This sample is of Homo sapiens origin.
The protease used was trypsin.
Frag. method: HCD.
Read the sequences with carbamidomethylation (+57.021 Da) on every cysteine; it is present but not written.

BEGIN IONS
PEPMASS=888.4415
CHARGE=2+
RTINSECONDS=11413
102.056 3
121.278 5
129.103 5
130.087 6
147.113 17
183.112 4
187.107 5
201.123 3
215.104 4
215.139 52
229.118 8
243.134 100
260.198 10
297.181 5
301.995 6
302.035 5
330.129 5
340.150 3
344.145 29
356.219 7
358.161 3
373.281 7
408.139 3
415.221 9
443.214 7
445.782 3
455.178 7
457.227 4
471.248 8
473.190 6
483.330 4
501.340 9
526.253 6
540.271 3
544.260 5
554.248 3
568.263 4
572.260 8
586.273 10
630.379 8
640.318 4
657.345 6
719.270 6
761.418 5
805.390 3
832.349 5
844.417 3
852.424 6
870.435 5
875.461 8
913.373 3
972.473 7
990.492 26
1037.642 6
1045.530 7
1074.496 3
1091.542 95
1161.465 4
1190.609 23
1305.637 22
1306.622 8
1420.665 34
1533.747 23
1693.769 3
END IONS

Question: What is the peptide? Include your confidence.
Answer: {"LELDDVTS(+27.99)NMEQIIK": "probable, 90%"}

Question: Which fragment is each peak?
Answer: 102.056 imm. E, 129.103 y1-H2O, 130.087 y1-NH3, 147.113 y1, 183.112 internal VT-H2O, 187.107 internal DV-CO, 201.123 internal VT, 215.104 internal DV, 215.139 a2, 229.118 internal LD, 243.134 b2, 260.198 y2, 330.129 internal DDV, 340.150 internal ELD-H2O, 344.145 internal LDD, 356.219 b3, 358.161 internal ELD, 373.281 y3, 443.214 internal LDDV, 471.248 b4, 473.190 internal ELDD, 483.330 y4-H2O, 501.340 y4, 568.263 b5-H2O, 586.273 b5, 630.379 y5, 761.418 y6, 875.461 y7, 990.492 y8, 1091.542 y9, 1190.609 y10, 1305.637 y11, 1420.665 y12, 1533.747 y13

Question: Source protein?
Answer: Myosin-6 (MYH6, P13533), residues 1228 to 1242; number of other genes with the same peptide: 1.

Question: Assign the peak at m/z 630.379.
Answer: The signal at m/z 630.379 is annotated y5: the last 5 residues (EQIIK), charge 1+.

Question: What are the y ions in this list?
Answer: y1, y2, y3, y4, y5, y6, y7, y8, y9, y10, y11, y12 and y13.

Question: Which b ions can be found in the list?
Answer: b2, b3, b4 and b5.